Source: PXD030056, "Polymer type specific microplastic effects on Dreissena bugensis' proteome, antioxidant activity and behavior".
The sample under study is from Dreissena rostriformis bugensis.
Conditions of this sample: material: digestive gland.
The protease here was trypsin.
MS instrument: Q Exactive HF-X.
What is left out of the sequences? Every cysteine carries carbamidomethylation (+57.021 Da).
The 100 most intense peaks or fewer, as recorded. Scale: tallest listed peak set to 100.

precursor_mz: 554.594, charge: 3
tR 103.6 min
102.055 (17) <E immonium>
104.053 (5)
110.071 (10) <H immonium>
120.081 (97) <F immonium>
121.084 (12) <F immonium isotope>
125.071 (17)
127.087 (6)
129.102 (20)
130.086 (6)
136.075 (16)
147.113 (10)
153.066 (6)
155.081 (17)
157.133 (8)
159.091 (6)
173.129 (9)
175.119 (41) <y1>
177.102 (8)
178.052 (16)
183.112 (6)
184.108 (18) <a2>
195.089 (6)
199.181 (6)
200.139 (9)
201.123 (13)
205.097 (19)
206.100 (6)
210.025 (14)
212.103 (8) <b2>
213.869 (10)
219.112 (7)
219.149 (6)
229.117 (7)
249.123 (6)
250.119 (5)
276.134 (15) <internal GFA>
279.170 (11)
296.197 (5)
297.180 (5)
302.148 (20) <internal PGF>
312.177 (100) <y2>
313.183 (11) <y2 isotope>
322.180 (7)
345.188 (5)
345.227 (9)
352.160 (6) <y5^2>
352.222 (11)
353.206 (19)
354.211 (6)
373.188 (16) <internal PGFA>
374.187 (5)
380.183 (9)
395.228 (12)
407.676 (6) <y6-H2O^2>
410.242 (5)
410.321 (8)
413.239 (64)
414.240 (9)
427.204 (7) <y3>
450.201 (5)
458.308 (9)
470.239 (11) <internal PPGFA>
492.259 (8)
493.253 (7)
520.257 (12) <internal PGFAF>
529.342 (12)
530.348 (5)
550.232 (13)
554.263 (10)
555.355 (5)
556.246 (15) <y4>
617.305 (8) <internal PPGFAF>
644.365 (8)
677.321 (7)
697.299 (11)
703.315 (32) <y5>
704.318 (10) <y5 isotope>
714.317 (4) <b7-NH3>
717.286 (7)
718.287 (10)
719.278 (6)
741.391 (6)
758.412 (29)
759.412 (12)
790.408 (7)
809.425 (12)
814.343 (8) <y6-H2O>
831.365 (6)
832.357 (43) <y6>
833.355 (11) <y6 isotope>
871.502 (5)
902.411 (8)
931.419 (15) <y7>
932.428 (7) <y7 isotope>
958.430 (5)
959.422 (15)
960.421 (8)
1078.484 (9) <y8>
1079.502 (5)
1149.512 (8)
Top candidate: NPPGFAFVEFEDHR
Conf.: very high, 99%
PTMs: none
Calculated mass: 1660.7634 Da
Source protein: RRM domain-containing protein (DPMN_008542, A0A9D4MZI5)
Residues: 45-58
Observed mass: 1660.760 Da
Order not fixed by the main ion series: N1-P2, P3-A6